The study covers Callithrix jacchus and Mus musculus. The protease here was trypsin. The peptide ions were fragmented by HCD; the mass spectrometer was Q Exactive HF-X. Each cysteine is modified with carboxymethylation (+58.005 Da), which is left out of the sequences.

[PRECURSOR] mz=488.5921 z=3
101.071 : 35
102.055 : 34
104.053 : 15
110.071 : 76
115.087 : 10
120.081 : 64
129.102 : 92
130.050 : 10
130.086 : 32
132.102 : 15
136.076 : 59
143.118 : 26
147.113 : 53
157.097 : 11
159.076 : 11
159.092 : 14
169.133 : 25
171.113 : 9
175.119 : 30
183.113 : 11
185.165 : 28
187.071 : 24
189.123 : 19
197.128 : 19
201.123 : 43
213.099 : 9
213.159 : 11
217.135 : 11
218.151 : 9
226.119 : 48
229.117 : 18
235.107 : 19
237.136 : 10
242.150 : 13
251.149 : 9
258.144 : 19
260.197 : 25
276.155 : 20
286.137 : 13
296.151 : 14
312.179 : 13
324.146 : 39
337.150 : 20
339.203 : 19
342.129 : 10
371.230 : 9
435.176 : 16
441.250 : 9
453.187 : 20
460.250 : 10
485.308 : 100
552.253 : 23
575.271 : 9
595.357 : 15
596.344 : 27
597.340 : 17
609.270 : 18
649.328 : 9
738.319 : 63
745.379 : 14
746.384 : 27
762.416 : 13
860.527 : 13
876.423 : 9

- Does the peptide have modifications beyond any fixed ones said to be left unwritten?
  No reportable modification.

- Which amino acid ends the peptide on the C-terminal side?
  The residue is lysine (K).

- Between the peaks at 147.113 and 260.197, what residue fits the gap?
  A residue mass of 113.084, that of leucine or isoleucine (L/I), matches the observed gap of 113.084.

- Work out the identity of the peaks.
  147.11 [y1 +K] | 260.20 [y2 +L] | 485.31 [y4 +PQ] | 324.15 [b2 +HW] | 453.19 [b3 +E] | 552.25 [b4 +V] | 738.32 [b6 +GE] | 129.10 [y1-18] | 130.09 [y1-17] | 371.23 [y3-17] | 596.34 [y5-17] | 435.18 [b3-18] | 296.15 [a2] | 286.14 [int(EVG)] | 339.20 [int(IQP)] | 101.07 [Q immonium] | 102.06 [E immonium] | 110.07 [H immonium] | 159.09 [W immonium]

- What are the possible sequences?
  HWEVGEIQPQLK (99%)

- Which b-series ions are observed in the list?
  b2, b3, b4 and b6.

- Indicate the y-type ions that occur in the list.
  y1, y2 and y4.